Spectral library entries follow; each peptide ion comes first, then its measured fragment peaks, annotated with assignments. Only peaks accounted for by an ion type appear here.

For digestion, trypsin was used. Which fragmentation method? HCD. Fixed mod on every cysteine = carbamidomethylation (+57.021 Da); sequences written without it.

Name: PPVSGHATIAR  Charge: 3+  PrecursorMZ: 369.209
<pre>
(110.071 857) imm. H,
(169.133 999) internal PV-CO,
(175.118 349) y1+,
(197.129 257) internal PV,
(246.155 151) y2+,
(288.152 210) b6++,
(334.695 270) y6++,
(336.858 105) y10+++,
(337.192 112) y10+++ isotope,
(359.241 167) y3+,
(406.723 528) y8++,
(438.233 150) b5+,
(456.260 224) y9++,
(460.288 446) y4+,
(504.784 240) y10++,
(531.325 686) y5+,
(668.383 200) y6+,
(725.404 196) y7+,
(812.435 811) y8+,
(911.504 203) y9+
</pre>
Confidence in the match: 0.99